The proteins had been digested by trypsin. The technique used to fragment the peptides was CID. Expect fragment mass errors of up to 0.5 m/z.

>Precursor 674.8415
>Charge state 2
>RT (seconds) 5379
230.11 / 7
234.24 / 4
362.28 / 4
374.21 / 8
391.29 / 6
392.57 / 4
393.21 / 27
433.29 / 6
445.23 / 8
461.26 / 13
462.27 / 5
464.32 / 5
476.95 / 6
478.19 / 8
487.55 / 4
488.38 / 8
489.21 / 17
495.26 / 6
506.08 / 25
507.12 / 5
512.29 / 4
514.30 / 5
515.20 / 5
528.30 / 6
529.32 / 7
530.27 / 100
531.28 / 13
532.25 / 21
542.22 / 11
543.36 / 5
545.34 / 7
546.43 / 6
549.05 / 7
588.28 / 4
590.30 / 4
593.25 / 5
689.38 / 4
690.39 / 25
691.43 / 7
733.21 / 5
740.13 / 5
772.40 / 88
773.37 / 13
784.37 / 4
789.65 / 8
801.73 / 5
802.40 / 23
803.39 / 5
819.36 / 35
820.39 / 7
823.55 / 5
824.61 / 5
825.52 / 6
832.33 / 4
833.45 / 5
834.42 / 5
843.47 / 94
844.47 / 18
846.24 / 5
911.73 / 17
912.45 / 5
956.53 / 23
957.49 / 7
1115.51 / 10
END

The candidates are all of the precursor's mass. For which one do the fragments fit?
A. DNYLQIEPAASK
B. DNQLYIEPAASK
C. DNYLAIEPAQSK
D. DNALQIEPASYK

Answer: C
Count of matched b and y ions: 7 for A, 3 for B, 13 for C and 3 for D.

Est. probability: 99%
Fragment ions: y5 at 530.27, y8 at 843.47, y7 at 772.40, b7 at 819.36, b3 at 393.21, b6 at 690.39, b4 at 506.08, y9 at 956.53, b7-NH3 at 802.40, y8 13C at 844.47, b4-NH3 at 489.21, y5 13C at 531.28, y7 13C at 773.37, b10 at 1115.51, a4 at 478.19, b7 13C at 820.39, b2 at 230.11, b6 13C at 691.43, y9 13C at 957.49, y4 at 433.29, y8-H2O at 825.52, b7-NH3 13C at 803.39, b4 13C at 507.12, y2 at 234.24, y5-H2O at 512.29, y3 at 362.28